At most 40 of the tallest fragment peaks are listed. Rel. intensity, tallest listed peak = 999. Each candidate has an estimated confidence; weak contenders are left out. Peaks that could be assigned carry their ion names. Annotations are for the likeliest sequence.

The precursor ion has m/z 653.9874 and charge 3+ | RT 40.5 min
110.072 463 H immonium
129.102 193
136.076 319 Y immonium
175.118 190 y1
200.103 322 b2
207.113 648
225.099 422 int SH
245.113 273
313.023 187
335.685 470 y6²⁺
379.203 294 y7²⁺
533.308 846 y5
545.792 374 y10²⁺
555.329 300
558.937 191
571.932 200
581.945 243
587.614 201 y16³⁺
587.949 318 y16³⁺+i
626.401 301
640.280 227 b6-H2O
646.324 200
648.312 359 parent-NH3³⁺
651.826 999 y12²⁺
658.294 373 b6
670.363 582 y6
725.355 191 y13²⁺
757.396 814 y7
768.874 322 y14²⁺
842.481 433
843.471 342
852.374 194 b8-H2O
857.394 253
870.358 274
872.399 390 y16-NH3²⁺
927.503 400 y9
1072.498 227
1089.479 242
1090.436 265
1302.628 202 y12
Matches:
- AQSHSFPN[+0.9840]YGLSHGLTSR (prob. 0.90)
Modifications: deamidation on N8; Formula: C85H126N26O28; Precursor error: +8.6 ppm; Bonds covered: 10 of 17; Organism: Homo sapiens; Observed mass: 1958.940 Da

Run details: The sample derives from Homo sapiens. Protease used: trypsin. Note that fragmentation was by HCD.